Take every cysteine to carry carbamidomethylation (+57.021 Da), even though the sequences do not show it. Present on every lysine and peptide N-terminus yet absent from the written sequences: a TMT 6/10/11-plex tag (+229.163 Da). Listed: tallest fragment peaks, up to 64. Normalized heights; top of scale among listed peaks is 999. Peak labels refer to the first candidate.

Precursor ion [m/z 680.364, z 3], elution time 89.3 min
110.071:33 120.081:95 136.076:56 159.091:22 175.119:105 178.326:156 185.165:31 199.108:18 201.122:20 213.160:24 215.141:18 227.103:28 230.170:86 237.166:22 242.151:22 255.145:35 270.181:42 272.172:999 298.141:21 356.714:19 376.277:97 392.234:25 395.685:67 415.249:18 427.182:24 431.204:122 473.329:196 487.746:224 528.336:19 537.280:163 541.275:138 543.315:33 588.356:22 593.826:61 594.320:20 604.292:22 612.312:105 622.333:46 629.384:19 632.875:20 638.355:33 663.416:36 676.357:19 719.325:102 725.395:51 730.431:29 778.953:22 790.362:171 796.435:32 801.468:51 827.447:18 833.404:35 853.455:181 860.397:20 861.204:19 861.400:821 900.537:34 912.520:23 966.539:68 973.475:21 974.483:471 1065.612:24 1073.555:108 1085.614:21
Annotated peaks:
- 175.119: y1 +R
- 272.172: y2 +P
- 541.275: y5 +GPD
- 612.312: y6 +A
- 725.395: y7 +L
- 796.435: y8 +A
- 853.455: y9 +G
- 966.539: y10 +L
- 1065.612: y11 +V
- 604.292: b3 +CVD
- 719.325: b4 +D
- 790.362: b5 +A
- 861.400: b6 +A
- 974.483: b7 +I
- 1073.555: b8 +V
- 255.145: y2-NH3
- 833.404: a6
- 185.165: internal IV-CO
- 213.160: internal IV
- 242.151: internal LGA
- 270.181: internal VLG
- 230.170: tag ion
Peptide: CVDDAAIVLGALAGPDPR (99%)
Modifications: only the fixed ones
Formula: C85[13C]4H148N23[15N]O28S
Backbone bonds with an ion: 13 of 17
From protein: Glutamyl-tRNA(Gln) amidotransferase subunit A, mitochondrial (QRSL1, Q9H0R6)
Species: Homo sapiens
Observed mass: 2038.070 Da
Order taken from the database: C1-D3, G14-D16

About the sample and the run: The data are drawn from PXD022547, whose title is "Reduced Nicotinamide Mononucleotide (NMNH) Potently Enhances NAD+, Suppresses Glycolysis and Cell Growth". Source species: Homo sapiens. Experimental condition: material: cultured cells. Digestion: trypsin. The fragmentation method was HCD, and the measurements were made on Orbitrap Fusion Lumos.